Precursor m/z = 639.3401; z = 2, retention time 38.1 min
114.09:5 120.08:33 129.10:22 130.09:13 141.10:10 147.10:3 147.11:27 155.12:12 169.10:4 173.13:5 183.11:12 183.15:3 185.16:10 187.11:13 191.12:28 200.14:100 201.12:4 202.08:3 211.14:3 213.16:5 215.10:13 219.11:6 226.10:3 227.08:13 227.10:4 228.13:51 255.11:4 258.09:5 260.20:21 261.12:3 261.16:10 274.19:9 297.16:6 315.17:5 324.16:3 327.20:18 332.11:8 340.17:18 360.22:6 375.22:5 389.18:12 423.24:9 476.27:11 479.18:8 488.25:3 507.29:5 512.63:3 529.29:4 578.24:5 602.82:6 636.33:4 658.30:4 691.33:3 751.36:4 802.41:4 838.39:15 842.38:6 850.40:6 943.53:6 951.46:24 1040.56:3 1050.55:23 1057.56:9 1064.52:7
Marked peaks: 147.11 -> y1 +K, 261.16 -> y2 +N, 360.22 -> y3 +V, 507.29 -> y4 +F, 636.33 -> y5 +E, 751.36 -> y6 +D, 838.39 -> y7 +S, 1050.55 -> y9 +VI, 228.13 -> b2 +NI, 327.20 -> b3 +V, 129.10 -> y1-18, 130.09 -> y1-17, 200.14 -> a2, 173.13 -> IS-28 internal, 183.11 -> IS-18 internal, 185.16 -> IV-28 internal, 201.12 -> IS internal, 213.16 -> IV internal, 332.11 -> SDE internal, 479.18 -> SDEF internal, 120.08 -> immonium F
Top candidate: NIVISDEFVNK (prob. 99%)
PTMs: none; Chemical formula: C57H92N14O19; Matched intensity: 54%; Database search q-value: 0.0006; Neutral mass: 1276.666 Da

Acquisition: Protease for the digest: trypsin. Instrument: Q Exactive HF, HCD.